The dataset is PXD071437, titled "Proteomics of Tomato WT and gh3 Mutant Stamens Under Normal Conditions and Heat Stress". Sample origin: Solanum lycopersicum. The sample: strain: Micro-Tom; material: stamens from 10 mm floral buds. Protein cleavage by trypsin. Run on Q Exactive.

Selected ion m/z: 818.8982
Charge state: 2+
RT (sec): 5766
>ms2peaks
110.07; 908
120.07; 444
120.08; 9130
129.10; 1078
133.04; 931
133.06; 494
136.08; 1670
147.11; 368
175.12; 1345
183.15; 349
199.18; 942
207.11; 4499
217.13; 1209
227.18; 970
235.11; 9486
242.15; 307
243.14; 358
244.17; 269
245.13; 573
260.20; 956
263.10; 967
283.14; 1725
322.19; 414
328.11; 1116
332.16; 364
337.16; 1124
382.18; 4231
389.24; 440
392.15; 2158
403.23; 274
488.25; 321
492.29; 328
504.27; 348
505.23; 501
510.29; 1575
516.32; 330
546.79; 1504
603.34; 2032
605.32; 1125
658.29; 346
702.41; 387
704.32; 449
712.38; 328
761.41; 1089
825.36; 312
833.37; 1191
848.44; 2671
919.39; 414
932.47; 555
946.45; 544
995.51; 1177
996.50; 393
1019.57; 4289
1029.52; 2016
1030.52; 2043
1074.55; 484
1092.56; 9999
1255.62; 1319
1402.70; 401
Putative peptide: SFFYPFSGVTDELK, 99%
Calculated mass: 1635.7821 Da
Precursor mass error: -0.1 ppm
Bonds covered: 11 of 13
Protein: Gfo/Idh/MocA-like oxidoreductase N-terminal domain-containing protein (LOC101248809, A0A3Q7ERD0)
Species: Solanum lycopersicum
Measured neutral mass: 1635.782 Da
Order not shown by the fragments: S1-F2, G8-V9
Fragment assignments:
m/z 120.08: immonium F
m/z 129.10: y1-H2O
m/z 136.08: immonium Y
m/z 147.11: y1
m/z 207.11: a2
m/z 217.13: int. PF-CO
m/z 235.11: b2
m/z 243.14: int. EL
m/z 245.13: int. PF
m/z 260.20: y2
m/z 332.16: int. PFS
m/z 382.18: b3
m/z 389.24: y3
m/z 488.25: int. PFSGV
m/z 504.27: y4
m/z 546.79: y10 2+
m/z 605.32: y5
m/z 761.41: y7
m/z 848.44: y8
m/z 995.51: y9
m/z 1074.55: y10-H2O
m/z 1092.56: y10
m/z 1255.62: y11
m/z 1402.70: y12